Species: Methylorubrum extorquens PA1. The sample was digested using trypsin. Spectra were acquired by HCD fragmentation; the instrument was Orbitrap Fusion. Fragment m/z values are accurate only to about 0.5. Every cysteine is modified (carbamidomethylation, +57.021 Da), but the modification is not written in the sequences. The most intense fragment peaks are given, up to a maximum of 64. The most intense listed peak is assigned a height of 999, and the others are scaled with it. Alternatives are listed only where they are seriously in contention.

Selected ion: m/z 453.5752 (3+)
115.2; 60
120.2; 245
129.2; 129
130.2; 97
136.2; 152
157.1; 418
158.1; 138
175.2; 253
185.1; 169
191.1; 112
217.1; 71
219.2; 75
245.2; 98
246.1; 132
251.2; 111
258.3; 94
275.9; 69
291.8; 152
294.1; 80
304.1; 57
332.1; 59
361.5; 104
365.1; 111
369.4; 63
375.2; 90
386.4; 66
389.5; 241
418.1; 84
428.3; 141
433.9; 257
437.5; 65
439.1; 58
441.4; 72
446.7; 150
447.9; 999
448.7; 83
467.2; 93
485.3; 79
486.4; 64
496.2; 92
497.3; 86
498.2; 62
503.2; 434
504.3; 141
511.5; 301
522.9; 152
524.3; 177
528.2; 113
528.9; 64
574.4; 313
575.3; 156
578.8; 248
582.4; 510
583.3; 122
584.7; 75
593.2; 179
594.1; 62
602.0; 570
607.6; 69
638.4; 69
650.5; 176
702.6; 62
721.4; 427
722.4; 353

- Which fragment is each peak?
  y1 at 175.2, y3 at 485.3, y4 at 582.4, y4^2 at 291.8, y7^2 at 446.7, y8^2 at 528.2, y9^2 at 602.0, b2 at 304.1, b4 at 524.3, b6^2 at 389.5, b8^2 at 511.5, y1-18 at 157.1, a1 at 129.2, b3 or y3-18 at 467.2, parent-18^3 at 447.9, Imm-F at 120.2, Imm-Y at 136.2, y4 isotope at 583.3

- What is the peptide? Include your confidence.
  RFYGPRPFYR, 0.99

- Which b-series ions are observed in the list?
  b2, b4, b6 and b8.

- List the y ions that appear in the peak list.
  y1, y3, y4, y7, y8 and y9.